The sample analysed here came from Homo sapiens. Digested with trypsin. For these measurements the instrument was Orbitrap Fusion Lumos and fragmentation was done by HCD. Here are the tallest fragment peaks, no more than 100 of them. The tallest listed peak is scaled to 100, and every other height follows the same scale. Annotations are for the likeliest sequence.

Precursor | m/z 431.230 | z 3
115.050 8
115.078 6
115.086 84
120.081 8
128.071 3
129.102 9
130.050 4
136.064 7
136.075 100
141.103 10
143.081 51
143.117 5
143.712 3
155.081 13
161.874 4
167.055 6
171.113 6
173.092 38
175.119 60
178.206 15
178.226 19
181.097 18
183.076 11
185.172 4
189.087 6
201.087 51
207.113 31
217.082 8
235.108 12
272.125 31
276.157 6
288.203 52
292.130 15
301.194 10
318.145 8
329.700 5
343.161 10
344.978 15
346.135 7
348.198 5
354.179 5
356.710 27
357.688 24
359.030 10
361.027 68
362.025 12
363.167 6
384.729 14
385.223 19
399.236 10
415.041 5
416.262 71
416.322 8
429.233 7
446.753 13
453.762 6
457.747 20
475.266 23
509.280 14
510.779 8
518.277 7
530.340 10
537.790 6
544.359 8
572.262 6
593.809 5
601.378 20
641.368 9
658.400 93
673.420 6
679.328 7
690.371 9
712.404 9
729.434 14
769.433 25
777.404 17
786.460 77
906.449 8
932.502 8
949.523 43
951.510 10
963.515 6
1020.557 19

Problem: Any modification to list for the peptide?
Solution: Yes, it bears a diglycine remnant of ubiquitin on K7.

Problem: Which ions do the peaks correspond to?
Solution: y1 +R 175.119, y2 +L 288.203, y3 +Q 416.262, y4 +K[GG] 658.400, y4^2 329.700, y5 +Q 786.460, y6 +Y 949.523, y6^2 475.266, y7 +A 1020.557, y7^2 510.779, b2 +AA 143.081, b3 +E 272.125, b4 +A 343.161, y3-NH3 399.236, y4-NH3 641.368, y5-NH3 769.433, y5-NH3^2 385.223, y6-NH3 932.502, a2 115.086, int AE-CO 173.092, int AE-H2O 183.076, int AE 201.087, int AY-CO 207.113, int AY 235.108, int YQ 292.130, int AYQ 363.167, imm. Y 136.075

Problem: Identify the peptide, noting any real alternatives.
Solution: {"AAEAYQK[GG]QLR": "firm"}